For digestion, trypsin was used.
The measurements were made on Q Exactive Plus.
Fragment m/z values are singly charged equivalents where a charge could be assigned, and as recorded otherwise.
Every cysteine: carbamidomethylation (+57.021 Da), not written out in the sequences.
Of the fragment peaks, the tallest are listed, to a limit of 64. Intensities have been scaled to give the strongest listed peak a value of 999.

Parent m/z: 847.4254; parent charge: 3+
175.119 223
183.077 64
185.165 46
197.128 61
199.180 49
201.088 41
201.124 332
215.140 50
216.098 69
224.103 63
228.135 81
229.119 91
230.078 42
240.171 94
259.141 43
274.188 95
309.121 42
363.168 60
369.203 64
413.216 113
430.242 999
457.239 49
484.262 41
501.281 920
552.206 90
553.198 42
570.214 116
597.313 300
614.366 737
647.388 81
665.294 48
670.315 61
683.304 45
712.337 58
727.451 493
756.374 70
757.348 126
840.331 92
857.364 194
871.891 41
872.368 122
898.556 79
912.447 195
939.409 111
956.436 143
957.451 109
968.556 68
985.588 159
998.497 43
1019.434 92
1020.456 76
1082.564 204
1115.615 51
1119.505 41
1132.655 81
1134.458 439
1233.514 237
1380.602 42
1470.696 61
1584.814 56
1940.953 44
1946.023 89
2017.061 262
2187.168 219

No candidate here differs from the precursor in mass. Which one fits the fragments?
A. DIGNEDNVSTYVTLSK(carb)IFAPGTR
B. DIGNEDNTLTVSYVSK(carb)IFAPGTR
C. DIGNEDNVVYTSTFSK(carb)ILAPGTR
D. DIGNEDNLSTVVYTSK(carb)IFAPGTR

Option C: DIGNEDNVVYTSTFSK(carb)ILAPGTR. Match counts for b and y ions: 6 for A, 4 for B, 12 for C and 4 for D.

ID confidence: fairly confident
Ion assignments:
mz,ion
175.119,y1
201.124,a2
229.119,b2
230.078,internal DN
259.141,y2-NH3
413.216,y4-NH3
430.242,y4
484.262,y5-NH3
501.281,y5
614.366,y6
727.451,y7
840.331,b8-NH3
857.364,b8
898.556,y8
939.409,b9-NH3
956.436,b9
968.556,y9-NH3
985.588,y9
1115.615,y10-NH3
1119.505,b10
1132.655,y10